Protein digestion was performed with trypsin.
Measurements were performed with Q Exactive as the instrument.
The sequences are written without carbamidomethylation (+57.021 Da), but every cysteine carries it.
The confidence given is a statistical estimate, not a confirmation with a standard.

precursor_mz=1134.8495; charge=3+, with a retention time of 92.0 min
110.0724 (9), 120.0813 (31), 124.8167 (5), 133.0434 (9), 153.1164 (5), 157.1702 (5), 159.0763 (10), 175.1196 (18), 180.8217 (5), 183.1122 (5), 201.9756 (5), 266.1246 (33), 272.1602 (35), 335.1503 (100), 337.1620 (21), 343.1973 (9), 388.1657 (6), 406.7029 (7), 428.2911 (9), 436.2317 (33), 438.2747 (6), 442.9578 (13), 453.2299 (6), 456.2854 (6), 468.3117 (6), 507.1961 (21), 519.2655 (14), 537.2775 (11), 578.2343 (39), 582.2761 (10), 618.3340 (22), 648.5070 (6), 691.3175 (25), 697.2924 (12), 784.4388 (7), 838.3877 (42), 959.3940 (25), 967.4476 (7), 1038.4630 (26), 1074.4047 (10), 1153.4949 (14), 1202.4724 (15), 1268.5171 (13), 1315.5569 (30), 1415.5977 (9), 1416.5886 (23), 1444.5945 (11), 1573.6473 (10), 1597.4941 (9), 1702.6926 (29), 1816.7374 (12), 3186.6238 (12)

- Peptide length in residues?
  Length: 31 residues.

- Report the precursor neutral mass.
  It comes to 3401.527 Da, via (m/z − 1.00728) × 3.

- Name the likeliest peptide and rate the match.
  AGHAVTVFDNLSSGMLCNLFDDAEFIAGDCR
ID confidence: 99%
Also possible: nothing close

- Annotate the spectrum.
  y2+ at 335.15; y7+ at 838.39; y5+ at 578.23; int. AVT at 272.16; b3+ at 266.12; b5+ at 436.23; immonium F at 120.08; y9+ at 1038.46; y6+ at 691.32; b7-H2O+ at 618.33; b4+ at 337.16; y4+ at 507.20; y1+ at 175.12; b6-H2O+ at 519.27; y10+ at 1153.49; y11+ at 1268.52; b6+ at 537.28; immonium C(cam) at 133.04; y12+ at 1415.60; immonium H at 110.07; int. LCN at 388.17

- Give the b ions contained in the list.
  b3, b4, b5 and b6.

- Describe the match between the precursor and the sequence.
  That is an error of +4.5 ppm, since the calculated m/z is 1134.8444.